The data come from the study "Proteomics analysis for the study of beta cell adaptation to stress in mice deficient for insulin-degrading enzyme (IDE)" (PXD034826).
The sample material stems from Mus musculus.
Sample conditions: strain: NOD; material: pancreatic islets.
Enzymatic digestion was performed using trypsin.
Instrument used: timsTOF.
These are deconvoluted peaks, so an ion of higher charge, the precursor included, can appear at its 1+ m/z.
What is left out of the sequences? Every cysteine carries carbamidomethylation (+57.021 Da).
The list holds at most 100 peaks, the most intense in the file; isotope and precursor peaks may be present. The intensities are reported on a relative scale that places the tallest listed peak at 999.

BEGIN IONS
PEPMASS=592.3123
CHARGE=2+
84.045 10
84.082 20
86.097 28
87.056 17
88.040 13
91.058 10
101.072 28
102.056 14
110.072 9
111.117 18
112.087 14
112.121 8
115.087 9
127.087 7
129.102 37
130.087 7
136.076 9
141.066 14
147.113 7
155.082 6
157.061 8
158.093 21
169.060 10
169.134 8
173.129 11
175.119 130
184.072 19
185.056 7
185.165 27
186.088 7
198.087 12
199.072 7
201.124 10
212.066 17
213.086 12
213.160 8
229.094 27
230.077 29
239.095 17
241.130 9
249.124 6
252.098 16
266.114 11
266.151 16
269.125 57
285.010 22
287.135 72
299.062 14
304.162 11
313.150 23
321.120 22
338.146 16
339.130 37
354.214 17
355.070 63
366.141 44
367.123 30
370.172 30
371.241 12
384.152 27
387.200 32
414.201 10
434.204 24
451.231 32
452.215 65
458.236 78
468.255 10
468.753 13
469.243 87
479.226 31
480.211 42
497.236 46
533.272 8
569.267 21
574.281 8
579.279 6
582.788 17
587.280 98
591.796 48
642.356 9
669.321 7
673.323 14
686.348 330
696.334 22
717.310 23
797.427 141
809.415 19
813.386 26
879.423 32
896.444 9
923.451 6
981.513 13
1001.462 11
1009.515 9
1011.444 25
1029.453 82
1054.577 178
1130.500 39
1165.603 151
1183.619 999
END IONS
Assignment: ETRPGSGQPVR (90%)
PTMs: none | Monoisotopic mass: 1182.6105 Da | Precursor error: -0.4 ppm | Explained intensity: 42% | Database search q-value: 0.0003
Labelled peaks: precursor 1183.619, y10 1054.577, y8 797.427, y1 175.119, b3 387.200, b3-NH3 370.172, immonium Q 101.072, b8 813.386, y1-NH3 158.093, y3-NH3 354.214, immonium R-NH3 112.087, a1 102.056, a10 981.513, y9-NH3++ 468.753, y3 371.241, b2-H2O 213.086, immonium E-H2O 84.045, b10 1009.515